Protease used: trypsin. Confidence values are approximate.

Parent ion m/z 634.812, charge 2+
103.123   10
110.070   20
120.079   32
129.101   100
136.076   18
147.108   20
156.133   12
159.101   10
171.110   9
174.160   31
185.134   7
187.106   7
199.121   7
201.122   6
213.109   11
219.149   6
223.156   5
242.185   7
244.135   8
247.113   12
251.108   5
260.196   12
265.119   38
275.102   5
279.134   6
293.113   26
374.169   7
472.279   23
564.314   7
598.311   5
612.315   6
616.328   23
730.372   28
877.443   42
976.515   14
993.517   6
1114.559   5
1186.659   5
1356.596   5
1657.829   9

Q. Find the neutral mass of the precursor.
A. 1267.609 Da, i.e. (m/z − 1.00728) × 2.

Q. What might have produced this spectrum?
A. EYVFNGSPDIK (0.99)

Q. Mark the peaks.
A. [(120.079, "imm(F)"), (129.101, "y1-18"), (136.076, "imm(Y)"), (242.185, "y2-18"), (260.196, "y2"), (265.119, "a2"), (275.102, "b2-18"), (293.113, "b2"), (374.169, "b3-18"), (472.279, "y4"), (598.311, "y6-18"), (616.328, "y6"), (730.372, "y7"), (877.443, "y8"), (976.515, "y9")]

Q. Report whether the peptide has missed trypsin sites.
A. None present.

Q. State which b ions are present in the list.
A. b2.

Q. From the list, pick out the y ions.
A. y2, y4, y6, y7, y8 and y9.